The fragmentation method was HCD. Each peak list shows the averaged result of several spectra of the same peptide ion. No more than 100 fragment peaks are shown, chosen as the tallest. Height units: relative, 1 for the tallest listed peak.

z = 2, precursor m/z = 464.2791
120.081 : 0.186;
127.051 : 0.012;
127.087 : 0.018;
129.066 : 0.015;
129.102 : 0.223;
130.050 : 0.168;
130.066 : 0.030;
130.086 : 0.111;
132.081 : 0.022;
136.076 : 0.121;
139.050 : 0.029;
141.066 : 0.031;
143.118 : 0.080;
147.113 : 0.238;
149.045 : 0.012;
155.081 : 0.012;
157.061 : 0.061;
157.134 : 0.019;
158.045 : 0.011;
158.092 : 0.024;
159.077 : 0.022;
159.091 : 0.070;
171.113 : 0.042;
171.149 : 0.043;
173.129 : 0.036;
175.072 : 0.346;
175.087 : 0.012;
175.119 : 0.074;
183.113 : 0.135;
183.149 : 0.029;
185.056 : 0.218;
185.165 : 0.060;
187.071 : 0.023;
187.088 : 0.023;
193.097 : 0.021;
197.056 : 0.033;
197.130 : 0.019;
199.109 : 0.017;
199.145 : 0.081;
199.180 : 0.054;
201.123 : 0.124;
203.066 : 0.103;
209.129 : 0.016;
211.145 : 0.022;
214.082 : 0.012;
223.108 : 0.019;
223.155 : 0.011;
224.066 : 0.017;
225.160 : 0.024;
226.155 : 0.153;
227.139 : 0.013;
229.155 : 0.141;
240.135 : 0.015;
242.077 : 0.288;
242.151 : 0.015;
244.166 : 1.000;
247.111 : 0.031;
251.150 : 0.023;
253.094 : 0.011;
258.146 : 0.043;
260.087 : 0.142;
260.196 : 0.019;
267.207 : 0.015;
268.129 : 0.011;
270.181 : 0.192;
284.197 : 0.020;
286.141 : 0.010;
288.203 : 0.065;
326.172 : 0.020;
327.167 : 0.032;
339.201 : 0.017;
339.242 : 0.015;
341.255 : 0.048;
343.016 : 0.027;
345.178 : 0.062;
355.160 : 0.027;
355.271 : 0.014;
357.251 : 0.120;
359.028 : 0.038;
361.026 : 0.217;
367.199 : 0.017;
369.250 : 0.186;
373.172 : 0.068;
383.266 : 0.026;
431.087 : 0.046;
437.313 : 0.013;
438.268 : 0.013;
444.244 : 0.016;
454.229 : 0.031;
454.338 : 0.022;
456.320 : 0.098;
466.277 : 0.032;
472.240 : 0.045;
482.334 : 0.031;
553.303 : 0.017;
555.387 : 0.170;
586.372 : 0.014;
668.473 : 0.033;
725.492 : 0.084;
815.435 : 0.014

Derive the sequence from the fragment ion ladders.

A neutral mass of 926.544 Da follows from the precursor at m/z 464.2791 with charge 2+.

The y ions, taken from the C-terminus, build up from water plus a proton (19.018):
y1 147.113: +128.095 = K
y2 244.166: +97.053 = P
y3 357.251: +113.085 = L/I
y4 456.320: +99.069 = V
y5 555.387: +99.067 = V
y6 668.473: +113.086 = L/I
y7 725.492: +57.019 = G
Last y -> MH+ (whole peptide): 202.06 = a gap that may be A + M, or C + V, or D + S (this step gives no order)

Reading from the N-terminal end, the b series starts at a proton (1.007):
b2 203.066: +202.059 = a gap that may be A + M, or C + V, or D + S (this step gives no order)
b3 260.087: +57.021 = G
b4 373.172: +113.085 = L/I
b5 472.240: +99.068 = V

Result: [202.059 Da]GLVVLPK, incomplete where a mass is shown. L = Leu or Ile.

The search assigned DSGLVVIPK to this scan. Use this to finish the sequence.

- DS: calculated 202.059, observed 202.059
Its calculated mass is 926.544 Da, and the precursor gives 926.544.

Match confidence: firm, 99%
Peak identities: 129.102: y(1)-H2O+, 130.086: y(1)-NH3+, 143.118: internal GL-CO, 147.113: y(1)+, 171.113: internal GL, 171.149: internal VV-CO, 175.072: a(2)+, 183.149: internal IP-CO, 185.056: b(2)-H2O+, 199.145: internal VV, 203.066: b(2)+, 211.145: internal IP, 226.155: y(2)-H2O+, 227.139: y(2)-NH3+, 240.135: internal SGL-H2O, 242.077: b(3)-H2O+, 244.166: y(2)+, 258.146: internal SGL, 260.087: b(3)+, 270.181: internal GLV, 339.242: y(3)-H2O+, 345.178: a(4)+, 355.160: b(4)-H2O+, 357.251: y(3)+, 369.250: internal GLVV, 373.172: b(4)+, 444.244: a(5)+, 454.229: b(5)-H2O+, 456.320: y(4)+, 472.240: b(5)+, 553.303: b(6)-H2O+, 555.387: y(5)+, 668.473: y(6)+, 725.492: y(7)+